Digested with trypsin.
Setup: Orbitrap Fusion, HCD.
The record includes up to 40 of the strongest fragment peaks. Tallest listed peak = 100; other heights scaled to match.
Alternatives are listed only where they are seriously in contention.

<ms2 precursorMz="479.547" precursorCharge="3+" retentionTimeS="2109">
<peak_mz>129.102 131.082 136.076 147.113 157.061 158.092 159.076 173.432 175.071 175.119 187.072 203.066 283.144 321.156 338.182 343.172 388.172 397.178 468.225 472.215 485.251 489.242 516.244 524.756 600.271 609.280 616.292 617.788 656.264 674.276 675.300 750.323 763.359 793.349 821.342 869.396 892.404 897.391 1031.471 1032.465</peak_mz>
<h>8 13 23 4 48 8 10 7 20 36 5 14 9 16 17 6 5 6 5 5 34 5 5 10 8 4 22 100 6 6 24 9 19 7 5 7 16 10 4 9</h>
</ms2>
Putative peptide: SDGEREFMFYR
Confidence: almost certain, 99%
Mods: none
Formula: C63H89N17O20S
Species: Beta vulgaris
Observed mass: 1435.619 Da
What each peak is:
* 136.076 = imm Y
* 158.092 = y1-NH3
* 159.076 = int GE-CO
* 175.071 = a2
* 175.119 = y1
* 187.072 = int GE
* 203.066 = b2
* 321.156 = y2-NH3
* 338.182 = y2
* 343.172 = int GER
* 468.225 = y3-NH3
* 472.215 = int GERE
* 485.251 = y3
* 516.244 = y7-NH3 2+
* 524.756 = y7 2+
* 609.280 = y9-NH3 2+
* 616.292 = y4
* 617.788 = y9 2+
* 656.264 = b6-H2O
* 674.276 = b6
* 675.300 = y10 2+
* 763.359 = y5
* 793.349 = a7
* 821.342 = b7
* 892.404 = y6
* 1031.471 = y7-NH3